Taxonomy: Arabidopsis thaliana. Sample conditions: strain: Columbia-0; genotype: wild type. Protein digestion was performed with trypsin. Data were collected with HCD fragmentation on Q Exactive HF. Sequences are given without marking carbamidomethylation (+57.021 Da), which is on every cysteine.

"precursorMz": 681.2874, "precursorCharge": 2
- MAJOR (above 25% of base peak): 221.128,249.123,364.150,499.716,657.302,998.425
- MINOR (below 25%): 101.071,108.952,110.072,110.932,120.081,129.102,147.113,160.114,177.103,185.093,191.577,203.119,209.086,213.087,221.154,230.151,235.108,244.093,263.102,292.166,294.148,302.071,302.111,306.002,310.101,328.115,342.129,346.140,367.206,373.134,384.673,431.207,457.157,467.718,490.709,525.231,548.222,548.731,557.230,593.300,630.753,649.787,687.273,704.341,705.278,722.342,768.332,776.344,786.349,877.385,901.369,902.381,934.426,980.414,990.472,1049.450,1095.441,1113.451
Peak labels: 147.113 -> y1, 294.148 -> y2, 431.207 -> y3, 657.302 -> y5, 786.349 -> y6, 901.369 -> y7, 998.425 -> y8, 499.716 -> y8++, 1113.451 -> y9, 557.230 -> y9++, 249.123 -> b2, 364.150 -> b3, 705.278 -> b6, 129.102 -> y1-H2O, 230.151 -> y2-CH4SO, 367.206 -> y3-CH4SO, 593.300 -> y5-CH4SO, 722.342 -> y6-CH4SO, 768.332 -> y6-H2O, 384.673 -> y6-H2O++, 934.426 -> y8-CH4SO, 980.414 -> y8-H2O, 467.718 -> y8-CH4SO++, 490.709 -> y8-H2O++, 1049.450 -> y9-CH4SO, 1095.441 -> y9-H2O, 525.231 -> y9-CH4SO++, 548.222 -> y9-H2O++, 346.140 -> b3-H2O, 221.128 -> a2, 185.093 -> DP-CO internal, 213.087 -> DP internal, 235.108 -> FD-CO internal, 263.102 -> FD internal, 328.115 -> DPD internal, 342.129 -> PDE internal, 457.157 -> DPDE internal, 110.072 -> immonium H, 120.081 -> immonium F
Best hit: TFDPDEPEHM[+15.9949]K - high
PTMs: oxidation on M10
Molecular formula: C58H84N14O22S
Calculated mass: 1360.5605 Da
Precursor error: -0.2 ppm
Share of listed intensity explained: 88%
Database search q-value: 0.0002
Residues the ladder does not order: T1-F2, P7-E8
Apparently also in the isolation window: NEEITAADENEK/2 at m/z 681.81, with 244.093 -> b2, 373.134 -> b3, 776.344 -> y7, 877.385 -> y8, 990.472 -> y9